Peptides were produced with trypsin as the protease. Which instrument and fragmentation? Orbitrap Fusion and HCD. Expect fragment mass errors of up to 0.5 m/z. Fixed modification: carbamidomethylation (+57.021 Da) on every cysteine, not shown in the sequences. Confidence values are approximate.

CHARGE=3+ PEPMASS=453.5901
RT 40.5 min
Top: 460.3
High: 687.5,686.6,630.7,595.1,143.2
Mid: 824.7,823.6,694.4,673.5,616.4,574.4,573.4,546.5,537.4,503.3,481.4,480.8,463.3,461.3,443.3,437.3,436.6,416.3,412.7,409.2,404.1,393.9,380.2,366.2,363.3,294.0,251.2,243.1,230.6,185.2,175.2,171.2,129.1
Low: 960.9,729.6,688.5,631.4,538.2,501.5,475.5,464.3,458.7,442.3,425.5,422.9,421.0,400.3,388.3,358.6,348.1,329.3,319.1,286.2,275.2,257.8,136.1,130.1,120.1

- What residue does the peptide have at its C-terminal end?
  Arginine (R).

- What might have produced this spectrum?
    VADIHHLIPTSR (99%)

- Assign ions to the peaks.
  m/z 175.2: y1
m/z 363.3: y3
m/z 460.3: y4
m/z 573.4: y5
m/z 686.6: y6
m/z 823.6: y7
m/z 480.8: y8++
m/z 537.4: y9++
m/z 358.6: y9+++
m/z 595.1: y10++
m/z 630.7: y11++
m/z 171.2: b2
m/z 286.2: b3
m/z 673.5: b6
m/z 393.9: b7++
m/z 442.3: y4-H2O
m/z 443.3: y4-NH3
m/z 143.2: a2
m/z 461.3: y4 iso1

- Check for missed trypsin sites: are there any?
  Missed sites: 0.

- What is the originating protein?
  prephenate dehydratase (KEC54_01445, A0AAX3WIU9), residues 62 to 73; the same sequence is also encoded elsewhere (other genes: 1).

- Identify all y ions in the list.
  y1, y3, y4, y5, y6, y7, y8, y9, y10 and y11.